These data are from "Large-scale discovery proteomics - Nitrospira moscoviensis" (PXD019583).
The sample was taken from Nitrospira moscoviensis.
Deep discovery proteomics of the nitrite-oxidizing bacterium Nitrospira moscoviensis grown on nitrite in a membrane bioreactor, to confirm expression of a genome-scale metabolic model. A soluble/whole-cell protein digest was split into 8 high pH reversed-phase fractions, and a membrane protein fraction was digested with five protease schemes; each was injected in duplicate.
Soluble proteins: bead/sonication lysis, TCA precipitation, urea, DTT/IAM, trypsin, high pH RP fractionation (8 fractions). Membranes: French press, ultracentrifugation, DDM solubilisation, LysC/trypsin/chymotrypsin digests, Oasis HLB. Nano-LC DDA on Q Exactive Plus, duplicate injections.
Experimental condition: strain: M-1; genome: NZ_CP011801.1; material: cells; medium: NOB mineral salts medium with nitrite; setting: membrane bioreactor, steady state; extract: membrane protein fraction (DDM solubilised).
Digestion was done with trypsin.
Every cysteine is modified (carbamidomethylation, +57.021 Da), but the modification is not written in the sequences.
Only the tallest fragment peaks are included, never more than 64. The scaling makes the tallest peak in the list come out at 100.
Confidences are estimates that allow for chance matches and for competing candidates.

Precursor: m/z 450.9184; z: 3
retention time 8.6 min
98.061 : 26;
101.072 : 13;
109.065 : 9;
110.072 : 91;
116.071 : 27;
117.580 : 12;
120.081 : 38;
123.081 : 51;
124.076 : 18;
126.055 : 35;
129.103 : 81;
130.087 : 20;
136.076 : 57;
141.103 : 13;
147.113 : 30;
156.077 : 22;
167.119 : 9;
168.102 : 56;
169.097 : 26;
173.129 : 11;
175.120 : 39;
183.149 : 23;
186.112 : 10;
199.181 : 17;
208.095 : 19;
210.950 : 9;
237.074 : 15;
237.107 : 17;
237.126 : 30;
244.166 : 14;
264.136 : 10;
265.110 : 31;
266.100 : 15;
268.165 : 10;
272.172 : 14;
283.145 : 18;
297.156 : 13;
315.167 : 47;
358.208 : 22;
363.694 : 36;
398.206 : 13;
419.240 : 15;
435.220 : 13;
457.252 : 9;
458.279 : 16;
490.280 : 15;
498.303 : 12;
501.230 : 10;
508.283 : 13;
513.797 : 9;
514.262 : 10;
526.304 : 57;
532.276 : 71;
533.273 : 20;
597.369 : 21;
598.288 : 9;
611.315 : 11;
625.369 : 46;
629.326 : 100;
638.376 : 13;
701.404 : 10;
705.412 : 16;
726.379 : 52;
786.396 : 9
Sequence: KTGAPAVPPPSGSGK (firm, 99%)
Modifications: none
Monoisotopic mass: 1349.7303 Da
Share of listed intensity explained: 40%
Protein: Large ribosomal subunit protein bL17 (rplQ, A0A0K2GAN0)
Protein's organism: Nitrospira moscoviensis
Neutral mass: 1349.733 Da
Residues whose order the peaks leave open: K1-A4, P5-A6, S11-G14
Assignments: 147.113 is y1; 435.220 is y5; 532.276 is y6; 629.326 is y7; 315.167 is y7^2; 726.379 is y8; 363.694 is y8^2; 358.208 is b4; 526.304 is b6; 625.369 is b7; 129.103 is y1-H2O; 130.087 is y1-NH3; 514.262 is y6-H2O; 611.315 is y7-H2O; 508.283 is b6-H2O; 498.303 is a6; 268.165 is PAV internal; 297.156 is GAPA internal